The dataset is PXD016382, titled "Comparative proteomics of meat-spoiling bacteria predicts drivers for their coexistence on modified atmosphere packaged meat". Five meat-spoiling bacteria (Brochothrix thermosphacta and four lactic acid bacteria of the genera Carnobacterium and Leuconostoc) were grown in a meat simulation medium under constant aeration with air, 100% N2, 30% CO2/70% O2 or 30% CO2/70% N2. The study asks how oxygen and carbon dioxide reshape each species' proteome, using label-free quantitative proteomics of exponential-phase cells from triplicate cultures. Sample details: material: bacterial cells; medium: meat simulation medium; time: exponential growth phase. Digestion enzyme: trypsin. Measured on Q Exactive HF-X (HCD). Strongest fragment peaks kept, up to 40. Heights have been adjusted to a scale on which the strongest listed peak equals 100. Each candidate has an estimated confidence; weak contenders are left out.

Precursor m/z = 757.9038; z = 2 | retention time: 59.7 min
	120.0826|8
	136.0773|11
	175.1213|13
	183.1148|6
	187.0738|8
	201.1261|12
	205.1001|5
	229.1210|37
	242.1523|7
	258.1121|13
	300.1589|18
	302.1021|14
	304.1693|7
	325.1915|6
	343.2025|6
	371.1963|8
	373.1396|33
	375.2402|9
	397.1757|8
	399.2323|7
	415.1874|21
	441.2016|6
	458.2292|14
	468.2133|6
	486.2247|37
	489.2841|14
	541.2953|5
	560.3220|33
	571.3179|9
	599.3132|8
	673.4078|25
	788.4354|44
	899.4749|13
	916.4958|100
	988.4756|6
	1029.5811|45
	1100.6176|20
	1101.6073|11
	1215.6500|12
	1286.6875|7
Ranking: {"LDADAIQDIANSLR": "99%"}
PTMs: none | Formula: C63H107N19O24 | Monoisotopic mass: 1513.7736 Da | Explained intensity: 88% | Bond coverage: 11 of 13 | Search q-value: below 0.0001 | Protein's organism: Leuconostoc gelidum | Precursor neutral mass: 1513.793 Da | Stretches of unproven order: L1-D2, S12-L13
Peak annotations:
	120.0826|8 (unknown)
	136.0773|11 (unknown)
	175.1213|13 (y1)
	183.1148|6 (unknown)
	187.0738|8 (int. DA)
	201.1261|12 (a2)
	205.1001|5 (unknown)
	229.1210|37 (b2)
	242.1523|7 (int. IQ)
	258.1121|13 (int. ADA)
	300.1589|18 (b3)
	302.1021|14 (int. DAD)
	304.1693|7 (unknown)
	325.1915|6 (unknown)
	343.2025|6 (unknown)
	371.1963|8 (int. ADAI)
	373.1396|33 (int. DADA)
	375.2402|9 (y3)
	397.1757|8 (b4-H2O)
	399.2323|7 (unknown)
	415.1874|21 (b4)
	441.2016|6 (unknown)
	458.2292|14 (a5)
	468.2133|6 (b5-H2O)
	486.2247|37 (b5)
	489.2841|14 (y4)
	541.2953|5 (unknown)
	560.3220|33 (y5)
	571.3179|9 (a6)
	599.3132|8 (b6)
	673.4078|25 (y6)
	788.4354|44 (y7)
	899.4749|13 (y8-NH3)
	916.4958|100 (y8)
	988.4756|6 (unknown)
	1029.5811|45 (y9)
	1100.6176|20 (y10)
	1101.6073|11 (unknown)
	1215.6500|12 (y11)
	1286.6875|7 (y12)